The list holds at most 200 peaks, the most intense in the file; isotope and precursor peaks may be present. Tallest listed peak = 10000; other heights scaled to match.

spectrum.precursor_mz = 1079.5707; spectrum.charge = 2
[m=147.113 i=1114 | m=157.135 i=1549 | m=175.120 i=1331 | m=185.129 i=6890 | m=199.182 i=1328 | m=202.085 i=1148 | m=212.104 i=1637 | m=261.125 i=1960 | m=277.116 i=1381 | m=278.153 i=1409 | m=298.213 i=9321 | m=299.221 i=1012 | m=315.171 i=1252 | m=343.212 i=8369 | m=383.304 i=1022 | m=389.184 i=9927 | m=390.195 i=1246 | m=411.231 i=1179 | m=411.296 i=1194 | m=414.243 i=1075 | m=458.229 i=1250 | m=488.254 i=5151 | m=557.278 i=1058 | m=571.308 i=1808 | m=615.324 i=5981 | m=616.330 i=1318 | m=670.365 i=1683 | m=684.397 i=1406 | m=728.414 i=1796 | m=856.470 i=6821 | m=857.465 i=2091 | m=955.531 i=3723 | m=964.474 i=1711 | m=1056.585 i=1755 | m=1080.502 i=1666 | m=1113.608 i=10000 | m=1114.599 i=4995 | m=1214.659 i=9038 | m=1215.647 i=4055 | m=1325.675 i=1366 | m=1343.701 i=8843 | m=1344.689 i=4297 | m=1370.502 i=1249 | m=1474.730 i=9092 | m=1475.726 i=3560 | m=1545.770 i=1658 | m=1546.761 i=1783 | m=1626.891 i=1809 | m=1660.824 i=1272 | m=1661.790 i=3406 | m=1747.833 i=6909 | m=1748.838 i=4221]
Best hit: AILISDAMETGTVQINSAPAR
Match confidence: confident
Mods: none; Monoisotopic mass: 2157.1100 Da; Matched intensity: 65%; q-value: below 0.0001; Residues the ladder does not order: A1-I2, N16-S17, P19-A20
Peaks accounted for:
  175.120 y1
  343.212 y3
  414.243 y4
  615.324 y6
  728.414 y7
  856.470 y8
  955.531 y9
  1056.585 y10
  1113.608 y11
  1214.659 y12
  1343.701 y13
  1474.730 y14
  1545.770 y15
  1660.824 y16
  1747.833 y17
  185.129 b2
  298.213 b3
  411.296 b4
  684.397 b7
  1325.675 y13-H2O
  157.135 a2
  383.304 a4
  202.085 int. NS
  616.330 y6 13C
  1475.726 y14 13C
  1546.761 y15 13C
  1748.838 y17 13C

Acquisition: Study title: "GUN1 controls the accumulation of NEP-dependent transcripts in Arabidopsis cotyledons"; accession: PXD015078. Sampled organism(s): Arabidopsis thaliana. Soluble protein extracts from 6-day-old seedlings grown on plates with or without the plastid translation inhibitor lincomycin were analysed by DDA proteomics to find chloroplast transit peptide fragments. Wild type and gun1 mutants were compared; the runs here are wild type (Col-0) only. Protease used: trypsin. Spectra were acquired on Q Exactive.